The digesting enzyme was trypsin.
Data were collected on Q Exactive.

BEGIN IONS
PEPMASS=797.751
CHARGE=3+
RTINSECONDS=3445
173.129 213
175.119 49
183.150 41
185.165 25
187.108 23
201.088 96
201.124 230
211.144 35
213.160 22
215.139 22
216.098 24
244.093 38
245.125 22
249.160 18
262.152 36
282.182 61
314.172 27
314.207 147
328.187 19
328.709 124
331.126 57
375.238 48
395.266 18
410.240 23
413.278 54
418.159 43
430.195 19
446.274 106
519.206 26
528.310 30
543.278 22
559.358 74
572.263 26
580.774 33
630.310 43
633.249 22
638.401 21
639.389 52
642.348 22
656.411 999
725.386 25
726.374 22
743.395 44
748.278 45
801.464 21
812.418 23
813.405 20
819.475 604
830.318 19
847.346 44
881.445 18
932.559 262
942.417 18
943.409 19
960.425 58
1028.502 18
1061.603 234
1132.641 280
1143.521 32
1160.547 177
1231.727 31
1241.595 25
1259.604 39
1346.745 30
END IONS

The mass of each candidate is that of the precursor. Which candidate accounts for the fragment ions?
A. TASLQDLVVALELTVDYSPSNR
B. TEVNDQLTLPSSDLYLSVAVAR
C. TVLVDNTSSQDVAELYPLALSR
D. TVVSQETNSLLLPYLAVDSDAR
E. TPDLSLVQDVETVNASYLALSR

Candidate C, TVLVDNTSSQDVAELYPLALSR. A count of matched b and y ions gives 1 for A, 1 for B, 21 for C, 2 for D and 5 for E.

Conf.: 99%
Assigned peaks:
m/z 173.129: a2
m/z 175.119: y1
m/z 183.150: int(PL-CO)
m/z 185.165: int(VL-CO)
m/z 201.088: int(AE)
m/z 201.124: b2
m/z 211.144: int(PL)
m/z 213.160: int(VL)
m/z 216.098: int(NT)
m/z 244.093: int(QD)
m/z 245.125: y2-NH3
m/z 262.152: y2
m/z 282.182: int(PLA)
m/z 314.172: int(AEL)
m/z 314.207: b3
m/z 328.187: int(LVD)
m/z 328.709: y6++
m/z 331.126: int(DNT)
m/z 375.238: y3
m/z 395.266: b4-H2O
m/z 410.240: y7++
m/z 413.278: b4
m/z 418.159: int(DNTS)
m/z 430.195: int(VDNT)
m/z 446.274: y4
m/z 528.310: b5
m/z 559.358: y5
m/z 638.401: y6-H2O
m/z 639.389: y6-NH3
m/z 642.348: b6
m/z 656.411: y6
m/z 725.386: b7-H2O
m/z 726.374: b7-NH3
m/z 743.395: b7
m/z 801.464: y7-H2O
m/z 812.418: b8-H2O
m/z 813.405: b8-NH3
m/z 819.475: y7
m/z 932.559: y8
m/z 1028.502: b10-NH3
m/z 1061.603: y9
m/z 1132.641: y10
m/z 1143.521: b11-NH3
m/z 1160.547: b11
m/z 1241.595: b12-H2O
m/z 1259.604: b12
m/z 1346.745: y12